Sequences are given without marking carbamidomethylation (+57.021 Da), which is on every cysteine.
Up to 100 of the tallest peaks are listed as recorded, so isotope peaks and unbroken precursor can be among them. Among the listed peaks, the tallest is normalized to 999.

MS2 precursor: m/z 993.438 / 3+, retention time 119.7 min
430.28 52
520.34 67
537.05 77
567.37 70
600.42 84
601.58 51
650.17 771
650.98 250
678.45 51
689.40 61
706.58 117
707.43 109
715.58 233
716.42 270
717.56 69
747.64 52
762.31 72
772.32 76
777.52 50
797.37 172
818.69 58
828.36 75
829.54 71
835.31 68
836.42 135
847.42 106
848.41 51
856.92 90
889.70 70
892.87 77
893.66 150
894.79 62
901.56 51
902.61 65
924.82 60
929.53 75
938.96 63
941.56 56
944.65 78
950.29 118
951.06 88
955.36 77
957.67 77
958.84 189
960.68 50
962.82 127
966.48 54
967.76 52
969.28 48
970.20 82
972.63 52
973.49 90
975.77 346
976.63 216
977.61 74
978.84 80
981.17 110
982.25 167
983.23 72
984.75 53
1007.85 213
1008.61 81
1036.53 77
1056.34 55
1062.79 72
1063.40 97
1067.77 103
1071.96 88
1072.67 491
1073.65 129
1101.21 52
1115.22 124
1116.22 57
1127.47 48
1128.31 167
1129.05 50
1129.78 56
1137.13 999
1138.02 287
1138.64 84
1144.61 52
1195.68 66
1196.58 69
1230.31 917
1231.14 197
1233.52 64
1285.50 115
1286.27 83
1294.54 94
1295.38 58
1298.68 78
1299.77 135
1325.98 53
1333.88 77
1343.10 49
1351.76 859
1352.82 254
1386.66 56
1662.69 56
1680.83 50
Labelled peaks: -
Candidates, best first: unknown
Neutral mass: 2977.292 Da

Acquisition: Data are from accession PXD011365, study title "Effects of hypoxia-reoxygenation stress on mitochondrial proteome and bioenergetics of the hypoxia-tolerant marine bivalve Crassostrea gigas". The sample was obtained from Magallana gigas. Sample details: material: gill mitochondria; extract: phosphoprotein-enriched mitochondrial proteins. The digesting enzyme was trypsin. Fragmentation technique: CID. Expect fragment mass errors of up to 0.5 m/z.